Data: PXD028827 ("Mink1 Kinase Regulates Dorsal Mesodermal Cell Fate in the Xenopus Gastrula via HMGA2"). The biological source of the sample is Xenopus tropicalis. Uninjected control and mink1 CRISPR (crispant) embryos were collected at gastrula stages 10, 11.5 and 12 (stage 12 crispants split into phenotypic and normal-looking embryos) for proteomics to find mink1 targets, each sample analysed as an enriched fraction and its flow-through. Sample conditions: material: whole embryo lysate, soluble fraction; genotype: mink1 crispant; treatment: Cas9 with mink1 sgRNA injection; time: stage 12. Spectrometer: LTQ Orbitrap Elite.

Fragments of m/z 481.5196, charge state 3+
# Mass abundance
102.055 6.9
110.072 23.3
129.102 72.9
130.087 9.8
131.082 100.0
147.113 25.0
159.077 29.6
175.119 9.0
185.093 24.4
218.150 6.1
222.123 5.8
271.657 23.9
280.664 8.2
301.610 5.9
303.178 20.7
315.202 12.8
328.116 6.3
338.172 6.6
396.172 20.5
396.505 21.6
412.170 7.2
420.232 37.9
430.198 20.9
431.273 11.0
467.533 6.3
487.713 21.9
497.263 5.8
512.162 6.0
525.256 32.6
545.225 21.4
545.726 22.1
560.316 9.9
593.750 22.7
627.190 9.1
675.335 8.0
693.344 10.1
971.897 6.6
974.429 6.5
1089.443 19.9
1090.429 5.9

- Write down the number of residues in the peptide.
  Length: 12 residues.

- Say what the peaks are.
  {"y1 +R": 175.119, "y2 +Q": 303.178, "y3 +K": 431.273, "y4 +E": 560.316, "y4++": 280.664, "y5++ +D": 338.172, "b2 +SA": 159.077, "y4-H2O++": 271.657, "y7-H3PO4++": 430.198, "y8-H3PO4++": 487.713, "y9-H3PO4": 1089.443, "y9-H3PO4++": 545.225, "y10-H3PO4++": 593.750, "a2": 131.082, "int. PDD": 328.116, "imm. E": 102.055, "y9-H3PO4++ isotope": 545.726, "y9-H3PO4 isotope": 1090.429}

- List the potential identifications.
  SAPDDS[Phospho]DDEKQR (confidence 99%)

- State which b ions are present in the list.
  b2.

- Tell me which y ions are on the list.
  y1, y2, y3, y4 and y5.

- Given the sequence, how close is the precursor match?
  Taking 481.5192 as the calculated m/z, the error equals +0.8 ppm.

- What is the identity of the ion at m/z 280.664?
  m/z: 280.664 | Ion: y4++ | Description: the last 4 residues (EKQR), charge 2+